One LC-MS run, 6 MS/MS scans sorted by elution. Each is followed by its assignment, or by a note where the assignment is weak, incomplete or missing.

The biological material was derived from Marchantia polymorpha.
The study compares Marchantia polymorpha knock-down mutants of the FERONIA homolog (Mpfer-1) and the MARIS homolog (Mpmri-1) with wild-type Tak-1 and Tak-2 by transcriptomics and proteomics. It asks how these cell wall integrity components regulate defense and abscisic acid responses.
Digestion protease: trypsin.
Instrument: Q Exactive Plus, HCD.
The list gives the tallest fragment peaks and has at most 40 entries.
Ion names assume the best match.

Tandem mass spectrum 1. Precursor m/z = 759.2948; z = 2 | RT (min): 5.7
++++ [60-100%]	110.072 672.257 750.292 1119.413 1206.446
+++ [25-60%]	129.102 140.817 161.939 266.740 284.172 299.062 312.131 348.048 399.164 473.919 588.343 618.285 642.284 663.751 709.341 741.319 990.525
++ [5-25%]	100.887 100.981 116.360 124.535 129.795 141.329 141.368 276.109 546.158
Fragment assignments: {"110.072": "immonium H", "129.102": "y1-H2O", "284.172": "y2", "312.131": "b3", "399.164": "b4", "663.751": "y11-NH3++", "672.257": "y11++", "750.292": "p-H2O++", "1119.413": "y9", "1206.446": "y10"}
Potential peptides:
1. SSHSSMDEDEEHK (0.85)
Calculated mass: 1516.5736 Da; Bond coverage: 4 of 12; Order not fixed by the main ion series: S5-E11, H12-K13

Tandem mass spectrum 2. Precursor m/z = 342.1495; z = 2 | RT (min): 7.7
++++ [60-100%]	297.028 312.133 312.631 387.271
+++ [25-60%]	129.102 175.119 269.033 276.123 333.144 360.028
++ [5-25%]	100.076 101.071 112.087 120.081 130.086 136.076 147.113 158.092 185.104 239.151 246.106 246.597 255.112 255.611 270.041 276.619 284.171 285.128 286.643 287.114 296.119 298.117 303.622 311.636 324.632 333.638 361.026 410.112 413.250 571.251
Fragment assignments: nothing assigned
Potential peptides: none found

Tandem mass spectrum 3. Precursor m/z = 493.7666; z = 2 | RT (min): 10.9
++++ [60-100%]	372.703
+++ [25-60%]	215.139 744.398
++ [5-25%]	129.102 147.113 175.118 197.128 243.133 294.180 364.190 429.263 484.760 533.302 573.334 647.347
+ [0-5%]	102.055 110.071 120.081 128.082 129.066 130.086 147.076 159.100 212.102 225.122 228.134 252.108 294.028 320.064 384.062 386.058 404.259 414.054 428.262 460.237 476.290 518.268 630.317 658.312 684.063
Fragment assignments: {"102.055": "a1", "175.118": "y1", "212.102": "int PN", "215.139": "a2", "225.122": "b2-H2O", "243.133": "b2", "364.190": "y6-NH3++", "372.703": "y6++", "404.259": "y3", "484.760": "p-H2O++", "533.302": "y4", "630.317": "y5-NH3", "647.347": "y5", "744.398": "y6"}
Potential peptides:
1. EIPNETKR (0.85)
Calculated mass: 985.5193 Da; Bond coverage: 5 of 7; Order not fixed by the main ion series: E1-I2, T6-K7

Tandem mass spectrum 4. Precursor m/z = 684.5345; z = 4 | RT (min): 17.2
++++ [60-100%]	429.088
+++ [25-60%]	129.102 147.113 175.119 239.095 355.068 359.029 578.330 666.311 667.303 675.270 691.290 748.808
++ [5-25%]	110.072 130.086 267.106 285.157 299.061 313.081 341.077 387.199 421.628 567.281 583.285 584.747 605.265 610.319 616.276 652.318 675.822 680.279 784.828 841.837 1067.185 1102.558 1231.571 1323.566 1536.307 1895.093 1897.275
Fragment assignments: {"110.072": "immonium H", "175.119": "y1", "387.199": "y3", "584.747": "b11++", "605.265": "y10++", "652.318": "y5", "680.279": "p-NH3++++", "691.290": "y12++", "748.808": "y13++", "841.837": "y15++"}
Potential peptides:
1. VDKEHGNSADDADGDAEQNDHQPDR (0.90)
Calculated mass: 2734.1087 Da; Bond coverage: 8 of 24; Order not fixed by the main ion series: V1-D10, G14-D15, A16-D20, H21-Q22, P23-D24

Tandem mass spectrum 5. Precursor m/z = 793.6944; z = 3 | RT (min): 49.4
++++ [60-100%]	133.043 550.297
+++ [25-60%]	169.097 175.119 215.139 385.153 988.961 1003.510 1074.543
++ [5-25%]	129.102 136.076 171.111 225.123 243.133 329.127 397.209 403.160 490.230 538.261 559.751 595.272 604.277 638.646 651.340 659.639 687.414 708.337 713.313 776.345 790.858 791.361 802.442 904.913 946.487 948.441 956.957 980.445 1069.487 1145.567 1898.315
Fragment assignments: {"129.102": "y1-H2O", "133.043": "immonium C(cam)", "136.076": "immonium Y", "215.139": "a2", "225.123": "b2-H2O", "243.133": "b2", "329.127": "int C(cam)PA", "385.153": "b3-H2O", "397.209": "int PAVE", "403.160": "b3", "538.261": "y4", "651.340": "y5", "659.639": "y18+++", "790.858": "y14++", "791.361": "y14++ 13C", "904.913": "y16++", "956.957": "y18-CH4SO++", "980.445": "y18-NH3++", "988.961": "y18++"}
Potential peptides:
1. ELC(cam)PAVESTM(ox)NTGQGHIYNNK (0.90)
Calculated mass: 2378.0631 Da; Bond coverage: 6 of 20; Order not fixed by the main ion series: E1-L2, P4-A5, V6-E7, S8-H16, Y18-K21

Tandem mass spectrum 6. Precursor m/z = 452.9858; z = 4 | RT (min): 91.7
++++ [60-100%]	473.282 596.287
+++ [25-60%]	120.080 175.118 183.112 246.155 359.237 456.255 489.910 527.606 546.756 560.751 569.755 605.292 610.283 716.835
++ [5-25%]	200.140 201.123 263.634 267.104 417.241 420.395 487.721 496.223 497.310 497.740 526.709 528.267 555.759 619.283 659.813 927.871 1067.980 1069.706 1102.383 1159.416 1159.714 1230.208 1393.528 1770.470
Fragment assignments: nothing assigned
Potential peptides: no confident match